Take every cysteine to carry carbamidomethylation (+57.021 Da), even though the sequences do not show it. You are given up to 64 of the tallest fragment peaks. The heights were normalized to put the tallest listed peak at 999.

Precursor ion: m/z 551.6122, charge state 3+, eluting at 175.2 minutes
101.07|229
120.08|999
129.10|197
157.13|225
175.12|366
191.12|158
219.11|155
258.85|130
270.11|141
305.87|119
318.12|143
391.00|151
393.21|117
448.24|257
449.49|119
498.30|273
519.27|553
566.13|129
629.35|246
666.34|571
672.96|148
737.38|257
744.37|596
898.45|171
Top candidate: RLEVMDATAFALCR
Conf.: 99%
Modified residues: only the fixed ones
Molecular formula: C70H117N21O21S2
Theoretical neutral mass: 1651.8174 Da
Error: -1.6 ppm
Cleavages seen: 8 of 13
Protein: Uridylate kinase (pyrH, Q7WJ92)
Location: 193-206
Species: Bordetella bronchiseptica
Ion assignments:
120.08 → imm(F)
175.12 → y1
191.12 → b3-H2O²⁺
219.11 → int. AF
318.12 → y2-NH3
448.24 → y3
498.30 → b4
519.27 → y4
629.35 → b5
666.34 → y5
737.38 → y6
744.37 → b6
898.45 → b8-H2O

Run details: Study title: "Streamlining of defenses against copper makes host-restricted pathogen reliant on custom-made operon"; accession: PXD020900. Organism of origin: Bordetella bronchiseptica. Recorded for this sample: material: cells; medium: Stainer-Scholte medium. Proteolysis was carried out with trypsin. The instrument was Q Exactive.